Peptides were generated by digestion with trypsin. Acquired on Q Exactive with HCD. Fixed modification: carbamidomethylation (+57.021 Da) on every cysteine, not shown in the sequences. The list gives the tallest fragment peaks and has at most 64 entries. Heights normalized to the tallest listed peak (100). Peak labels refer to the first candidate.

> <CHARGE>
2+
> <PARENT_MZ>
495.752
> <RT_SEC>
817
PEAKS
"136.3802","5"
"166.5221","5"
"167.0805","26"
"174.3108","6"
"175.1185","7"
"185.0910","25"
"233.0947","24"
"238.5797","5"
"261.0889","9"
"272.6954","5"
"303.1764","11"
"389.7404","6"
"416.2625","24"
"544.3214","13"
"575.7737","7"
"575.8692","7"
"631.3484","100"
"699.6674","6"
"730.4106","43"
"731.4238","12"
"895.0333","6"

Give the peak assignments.
y1 +R at 175.1185, y2 +Q at 303.1764, y3 +L at 416.2625, y4 +Q at 544.3214, y5 +S at 631.3484, y6 +V at 730.4106, b2 +EM at 261.0889, a2 at 233.0947

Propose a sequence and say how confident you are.
#1 EMVSQLQR - 0.99

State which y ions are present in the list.
y1, y2, y3, y4, y5 and y6.

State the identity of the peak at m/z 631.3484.
m/z 631.3484 is labelled y5, which refers to the last 5 residues (SQLQR), charge 1+.

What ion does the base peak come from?
m/z 631.3484 is y5: the last 5 residues (SQLQR), charge 1+.